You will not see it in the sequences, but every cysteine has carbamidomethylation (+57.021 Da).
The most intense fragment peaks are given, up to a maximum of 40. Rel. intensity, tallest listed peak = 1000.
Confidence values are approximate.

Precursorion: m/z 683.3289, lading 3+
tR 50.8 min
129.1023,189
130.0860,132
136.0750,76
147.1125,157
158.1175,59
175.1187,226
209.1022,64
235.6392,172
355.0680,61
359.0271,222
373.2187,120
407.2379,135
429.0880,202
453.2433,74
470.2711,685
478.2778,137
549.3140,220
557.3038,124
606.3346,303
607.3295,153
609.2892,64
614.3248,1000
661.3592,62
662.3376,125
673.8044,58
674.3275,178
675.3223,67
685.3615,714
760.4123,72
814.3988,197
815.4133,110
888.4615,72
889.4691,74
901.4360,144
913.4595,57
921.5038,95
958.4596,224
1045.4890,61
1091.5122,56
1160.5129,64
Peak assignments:
175.12	y1 +R
373.22	y3 +PT
470.27	y4 +P
235.64	y4^2
557.30	y5 +S
614.32	y6 +G
685.36	y7 +A
814.40	y8 +Q(+0.98)
901.44	y9 +S
958.46	y10 +G
1045.49	y11 +S
1160.51	y12 +D
407.24	b4
478.28	b5 +A
549.31	b6 +A
606.33	b7 +G
760.41	b9 +PG
888.46	b10 +Q
453.24	y4-NH3
673.80	b15-NH3^2
209.10	internal HA
889.47	b10 iso1
Putative peptide: GLVHAAGPGQDSGSQ(+0.98)AGSPPTR
Confidence: confident
Modifications: deamidation on Q15
Monoisotopic mass: 2046.9719 Da
Error: -3.4 ppm
Explained intensity: 71%
Cleavages seen: 16 of 21
From protein: Mitochondrial potassium channel (CCDC51, Q96ER9)
Location: 271-292
Organism: Homo sapiens

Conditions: The sample was sourced from Homo sapiens. Conditions of this sample: run type: fraction series; strain: HEK293; material: cells; dose: 250 µg peptide; fraction: 06. Digestion protease: trypsin. How were the ions fragmented? By HCD.